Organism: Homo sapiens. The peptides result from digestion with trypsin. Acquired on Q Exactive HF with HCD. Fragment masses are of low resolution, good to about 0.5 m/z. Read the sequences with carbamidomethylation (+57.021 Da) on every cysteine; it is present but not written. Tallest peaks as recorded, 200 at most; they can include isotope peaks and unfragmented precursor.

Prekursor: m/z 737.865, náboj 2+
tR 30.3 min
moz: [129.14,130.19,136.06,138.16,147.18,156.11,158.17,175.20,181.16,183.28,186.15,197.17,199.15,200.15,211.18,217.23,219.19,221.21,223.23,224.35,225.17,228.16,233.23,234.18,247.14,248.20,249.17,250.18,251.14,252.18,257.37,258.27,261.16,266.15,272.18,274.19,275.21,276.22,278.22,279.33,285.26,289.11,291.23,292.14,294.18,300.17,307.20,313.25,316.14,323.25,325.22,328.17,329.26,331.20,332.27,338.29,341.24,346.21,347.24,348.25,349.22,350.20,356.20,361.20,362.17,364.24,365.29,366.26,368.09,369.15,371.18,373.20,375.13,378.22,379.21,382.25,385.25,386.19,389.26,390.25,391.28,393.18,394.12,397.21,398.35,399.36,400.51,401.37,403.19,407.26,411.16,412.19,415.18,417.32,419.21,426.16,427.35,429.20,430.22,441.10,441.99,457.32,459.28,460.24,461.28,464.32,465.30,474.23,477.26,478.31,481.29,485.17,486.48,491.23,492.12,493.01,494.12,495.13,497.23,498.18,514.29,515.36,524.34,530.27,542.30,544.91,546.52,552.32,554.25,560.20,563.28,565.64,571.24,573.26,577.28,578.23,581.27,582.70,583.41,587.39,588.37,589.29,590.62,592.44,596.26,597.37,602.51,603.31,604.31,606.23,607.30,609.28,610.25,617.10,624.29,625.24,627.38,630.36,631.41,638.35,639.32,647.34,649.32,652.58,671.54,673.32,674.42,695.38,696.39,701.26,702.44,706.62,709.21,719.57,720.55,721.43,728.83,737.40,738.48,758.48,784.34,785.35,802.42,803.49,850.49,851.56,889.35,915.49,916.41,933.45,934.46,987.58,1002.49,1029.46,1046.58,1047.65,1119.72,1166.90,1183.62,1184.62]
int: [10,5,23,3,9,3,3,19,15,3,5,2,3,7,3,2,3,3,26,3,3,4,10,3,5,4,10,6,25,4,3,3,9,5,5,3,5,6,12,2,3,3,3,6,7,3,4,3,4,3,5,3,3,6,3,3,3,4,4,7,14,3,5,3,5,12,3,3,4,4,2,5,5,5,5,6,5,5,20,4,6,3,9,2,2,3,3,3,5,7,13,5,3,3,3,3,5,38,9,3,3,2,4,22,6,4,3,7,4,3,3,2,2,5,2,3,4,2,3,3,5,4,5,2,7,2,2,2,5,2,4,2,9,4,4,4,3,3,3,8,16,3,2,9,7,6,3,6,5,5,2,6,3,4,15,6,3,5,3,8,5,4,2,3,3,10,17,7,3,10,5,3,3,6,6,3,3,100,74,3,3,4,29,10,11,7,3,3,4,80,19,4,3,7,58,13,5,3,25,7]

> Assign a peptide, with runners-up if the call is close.
YQHLMTINANNR [near certain]

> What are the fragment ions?
175.20 -> y1+, 275.21 -> b2-NH3+, 289.11 -> y2+, 292.14 -> b2+, 403.19 -> y3+, 411.16 -> b3-H2O+, 429.20 -> b3+, 430.22 -> b3+ M+1, 474.23 -> y4+, 514.29 -> a4+, 542.30 -> b4+, 571.24 -> y5-NH3+, 588.37 -> y5+, 589.29 -> y5+ M+1, 592.44 -> y10++, 673.32 -> b5+, 701.26 -> y6+, 702.44 -> y6+ M+1, 802.42 -> y7+, 803.49 -> y7+ M+1, 915.49 -> y8-H2O+, 933.45 -> y8+, 934.46 -> y8+ M+1, 1046.58 -> y9+, 1047.65 -> y9+ M+1, 1183.62 -> y10+, 1184.62 -> y10+ M+1

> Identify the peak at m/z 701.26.
The peak at m/z 701.26 is assigned to y6+, which represents the last 6 residues (INANNR), charge 1+.

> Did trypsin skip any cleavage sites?
No.

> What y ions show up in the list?
y1, y2, y3, y4, y5, y6, y7, y8, y9 and y10.